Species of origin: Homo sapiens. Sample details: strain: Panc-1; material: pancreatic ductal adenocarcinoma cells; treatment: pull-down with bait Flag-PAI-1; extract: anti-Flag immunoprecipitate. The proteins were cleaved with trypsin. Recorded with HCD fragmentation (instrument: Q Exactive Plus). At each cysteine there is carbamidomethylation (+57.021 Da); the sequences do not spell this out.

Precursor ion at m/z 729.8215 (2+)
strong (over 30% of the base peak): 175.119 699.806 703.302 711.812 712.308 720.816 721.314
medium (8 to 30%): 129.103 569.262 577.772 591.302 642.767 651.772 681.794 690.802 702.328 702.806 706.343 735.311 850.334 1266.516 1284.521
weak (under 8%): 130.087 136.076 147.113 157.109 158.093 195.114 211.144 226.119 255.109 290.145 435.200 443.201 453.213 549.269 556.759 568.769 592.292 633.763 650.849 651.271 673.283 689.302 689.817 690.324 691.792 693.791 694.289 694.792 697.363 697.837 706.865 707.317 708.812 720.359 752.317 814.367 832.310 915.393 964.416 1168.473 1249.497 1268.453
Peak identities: 175.119 y1 +R, 290.145 y2 +D, 453.213 y3 +Y, 443.201 b5, 735.311 b7 +YE, 850.334 b8 +D, 1284.521 b11 +RYD, 642.767 b11^2+, 157.109 y1-H2O, 158.093 y1-NH3, 435.200 y3-H2O, 591.302 y4-H2O, 592.292 y4-NH3, 707.317 y5-NH3, 577.772 y8-H2O^2+, 832.310 b8-H2O, 1266.516 b11-H2O, 633.763 b11-H2O^2+, 720.816 prec-H2O^2+, 721.314 prec-NH3^2+, 136.076 imm. Y
Candidate: GGGDRYEDRYDR
Certainty: firm
Modified residues: none; Elemental formula: C59H87N21O23; Calculated mass: 1457.6284 Da; Backbone bonds with an ion: 6 of 11; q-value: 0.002; Protein: Eukaryotic translation initiation factor 4B (EIF4B, P23588); Organism: Homo sapiens